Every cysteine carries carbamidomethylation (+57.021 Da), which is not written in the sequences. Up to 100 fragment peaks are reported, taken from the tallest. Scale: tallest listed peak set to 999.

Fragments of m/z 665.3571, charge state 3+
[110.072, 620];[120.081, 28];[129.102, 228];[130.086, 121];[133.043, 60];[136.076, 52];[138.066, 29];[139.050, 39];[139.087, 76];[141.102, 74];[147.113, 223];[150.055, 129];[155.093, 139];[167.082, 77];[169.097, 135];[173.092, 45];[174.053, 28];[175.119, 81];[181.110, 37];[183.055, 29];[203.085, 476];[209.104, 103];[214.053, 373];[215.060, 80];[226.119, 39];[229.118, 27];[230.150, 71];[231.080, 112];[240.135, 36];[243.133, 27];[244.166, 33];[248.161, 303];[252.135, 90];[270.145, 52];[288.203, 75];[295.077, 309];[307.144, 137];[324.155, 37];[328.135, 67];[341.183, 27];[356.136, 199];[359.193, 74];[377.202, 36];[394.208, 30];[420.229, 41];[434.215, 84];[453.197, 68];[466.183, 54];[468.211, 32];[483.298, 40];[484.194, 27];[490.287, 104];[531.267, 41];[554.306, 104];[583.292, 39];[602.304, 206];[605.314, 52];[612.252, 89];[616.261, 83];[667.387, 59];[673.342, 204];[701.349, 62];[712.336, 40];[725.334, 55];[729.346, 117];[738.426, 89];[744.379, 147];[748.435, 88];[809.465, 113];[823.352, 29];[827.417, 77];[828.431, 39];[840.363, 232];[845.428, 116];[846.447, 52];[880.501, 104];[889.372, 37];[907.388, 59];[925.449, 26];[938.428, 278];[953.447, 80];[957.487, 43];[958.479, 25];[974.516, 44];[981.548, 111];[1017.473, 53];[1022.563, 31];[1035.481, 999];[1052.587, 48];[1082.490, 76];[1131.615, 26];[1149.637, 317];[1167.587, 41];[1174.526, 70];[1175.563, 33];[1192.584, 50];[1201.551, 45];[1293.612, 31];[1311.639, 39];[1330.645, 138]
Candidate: HAGPAPAAATPATAAAIHEIR
Assignment confidence: confident
Competing matches: -
Modifications: none | Calculated monoisotopic mass: 1993.0494 Da | Cleavages seen: 16 of 20 | Measured neutral mass: 1993.049 Da | Residues whose order the peaks leave open: H1-A2, G3-A5, H18-E19
Fragment annotation: 175.12 y1 | 288.20 y2 | 554.31 y4 | 667.39 y5 | 738.43 y6 | 809.47 y7 | 880.50 y8 | 981.55 y9 | 1052.59 y10 | 1149.64 y11 | 209.10 b2 | 434.22 b5 | 531.27 b6 | 602.30 b7 | 673.34 b8 | 744.38 b9 | 845.43 b10 | 827.42 b10-18 | 1167.59 b14-18 | 181.11 a2 | 226.12 internal AGP | 240.14 internal APA | 252.14 internal ATP-18 | 270.15 internal ATP | 341.18 internal AATP | 110.07 immonium H

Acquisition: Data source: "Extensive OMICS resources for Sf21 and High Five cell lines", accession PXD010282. The study covers Spodoptera frugiperda and Trichoplusia ni. Recorded for this sample: strain: Sf21; material: cells; extract: tryptic peptides, high pH reversed-phase prefractionated; method: MaxQuant Andromeda peak list, HCD FTMS. The sample was digested using trypsin. Fragment peaks have been charge-reduced to 1+ wherever their charge could be determined.